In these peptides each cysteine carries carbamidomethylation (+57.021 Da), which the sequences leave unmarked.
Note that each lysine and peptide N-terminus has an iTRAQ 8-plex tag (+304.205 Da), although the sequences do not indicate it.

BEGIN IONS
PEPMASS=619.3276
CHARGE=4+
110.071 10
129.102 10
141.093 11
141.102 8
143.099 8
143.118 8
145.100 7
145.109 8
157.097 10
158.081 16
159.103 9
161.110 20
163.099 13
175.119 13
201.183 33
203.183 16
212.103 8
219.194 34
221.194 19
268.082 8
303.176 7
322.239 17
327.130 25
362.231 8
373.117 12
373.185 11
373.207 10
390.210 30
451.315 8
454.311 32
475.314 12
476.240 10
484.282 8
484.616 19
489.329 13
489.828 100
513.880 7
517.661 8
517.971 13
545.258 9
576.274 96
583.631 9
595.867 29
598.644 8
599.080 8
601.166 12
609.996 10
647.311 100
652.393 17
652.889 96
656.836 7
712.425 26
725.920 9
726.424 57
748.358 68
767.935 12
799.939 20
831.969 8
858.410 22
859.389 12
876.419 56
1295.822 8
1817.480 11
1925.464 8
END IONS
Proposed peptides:
1. GIKAPDNFM[Oxidation]QTAGESGAR (99%)
PTMs: oxidation on M9 | Formula: C91[13C]14H172N30[15N]2O34S | Precursor error: -1.3 ppm | Intensity explained: 60% | Bond coverage: 14 of 17 | Precursor neutral mass: 2473.281 Da | Stretches of unproven order: P5-D6, G13-E14, G16-A17
Labelled peaks: y1 = 175.119 | y3 = 303.176 | internal PDN = 327.130 | b1 = 362.231 | y4-NH3 = 373.185 | y4 = 390.210 | b3^2 = 454.311 | b2 = 475.314 | b4^2 = 489.828 | y6 = 576.274 | b6^2 = 595.867 | y7 = 647.311 | b7^2 = 652.889 | b8^2 = 726.424 | y8 = 748.358 | b9^2 = 799.939 | y9-H2O = 858.410 | y9-NH3 = 859.389 | y9 = 876.419

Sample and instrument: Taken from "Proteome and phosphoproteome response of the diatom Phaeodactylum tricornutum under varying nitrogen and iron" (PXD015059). Source species: Phaeodactylum tricornutum. Instrument = LTQ Orbitrap Velos.